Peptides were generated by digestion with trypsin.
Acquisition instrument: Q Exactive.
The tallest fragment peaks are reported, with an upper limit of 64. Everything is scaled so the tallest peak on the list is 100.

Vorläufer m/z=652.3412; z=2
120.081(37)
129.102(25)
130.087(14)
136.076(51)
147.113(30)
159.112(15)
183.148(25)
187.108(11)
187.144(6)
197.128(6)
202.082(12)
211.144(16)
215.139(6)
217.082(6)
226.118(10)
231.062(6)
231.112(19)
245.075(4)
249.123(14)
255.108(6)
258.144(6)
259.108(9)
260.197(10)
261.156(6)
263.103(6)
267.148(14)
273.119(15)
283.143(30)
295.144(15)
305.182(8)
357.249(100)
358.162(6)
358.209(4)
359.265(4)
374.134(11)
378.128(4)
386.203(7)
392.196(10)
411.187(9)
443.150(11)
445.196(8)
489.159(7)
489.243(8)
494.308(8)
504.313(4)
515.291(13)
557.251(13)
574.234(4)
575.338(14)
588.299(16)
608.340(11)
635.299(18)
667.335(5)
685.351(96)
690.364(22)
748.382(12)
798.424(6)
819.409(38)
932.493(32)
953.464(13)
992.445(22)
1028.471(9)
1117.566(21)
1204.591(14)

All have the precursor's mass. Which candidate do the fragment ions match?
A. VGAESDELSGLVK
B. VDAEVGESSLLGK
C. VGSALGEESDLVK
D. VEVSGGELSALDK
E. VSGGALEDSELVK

Choice E (VSGGALEDSELVK). The b and y ion matches total 3 for A, 2 for B, 5 for C, 2 for D and 8 for E.

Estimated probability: 99%
Peak annotations: 147.113 is y1+ +K; 359.265 is y3+ +LV; 575.338 is y5+ +SE; 690.364 is y6+ +D; 819.409 is y7+ +E; 932.493 is y8+ +L; 1117.566 is y11+ +GGA; 187.108 is b2+ +VS; 129.102 is y1-H2O+; 130.087 is y1-NH3+; 226.118 is b3-H2O+; 283.143 is b4-H2O+; 159.112 is a2+; 202.082 is internal SGG; 273.119 is internal SGGA; 358.162 is internal LED